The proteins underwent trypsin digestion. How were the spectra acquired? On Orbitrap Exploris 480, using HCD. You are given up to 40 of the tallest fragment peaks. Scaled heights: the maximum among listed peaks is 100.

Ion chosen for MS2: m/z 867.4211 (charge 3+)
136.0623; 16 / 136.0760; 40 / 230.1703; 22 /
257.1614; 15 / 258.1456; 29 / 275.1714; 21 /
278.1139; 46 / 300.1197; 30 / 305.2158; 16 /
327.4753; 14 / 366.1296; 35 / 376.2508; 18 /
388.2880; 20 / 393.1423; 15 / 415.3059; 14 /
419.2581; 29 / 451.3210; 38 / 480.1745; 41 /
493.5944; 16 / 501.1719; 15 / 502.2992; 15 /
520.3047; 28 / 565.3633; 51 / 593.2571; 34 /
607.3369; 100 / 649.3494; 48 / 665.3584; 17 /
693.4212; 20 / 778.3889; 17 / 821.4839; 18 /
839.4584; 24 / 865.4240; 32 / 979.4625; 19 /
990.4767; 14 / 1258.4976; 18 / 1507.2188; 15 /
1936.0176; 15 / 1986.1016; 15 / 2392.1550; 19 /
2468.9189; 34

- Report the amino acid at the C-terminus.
  That is lysine (K).

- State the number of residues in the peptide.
  It contains 18 residues.

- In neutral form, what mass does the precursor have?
  2599.241 Da, calculated as (m/z − 1.00728) × 3.

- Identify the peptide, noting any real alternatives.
  (tmtpro)-NTEESNQGSTPSDQQQNK(tmtpro)
ID confidence: 99%
Also possible: none close

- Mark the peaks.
  451.3210 is y1; 565.3633 is y2; 693.4212 is y3; 821.4839 is y4; 419.2581 is b1; 520.3047 is b2; 649.3494 is b3; 778.3889 is b4; 865.4240 is b5; 979.4625 is b6; 502.2992 is b2-H2O; 300.1197 is int(PSD); 305.2158 is tag ion

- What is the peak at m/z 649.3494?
  Peak at m/z 649.3494, assigned b3: the first 3 residues (NTE), charge 1+.

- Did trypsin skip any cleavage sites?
  No missed sites.

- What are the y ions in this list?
  y1, y2, y3 and y4.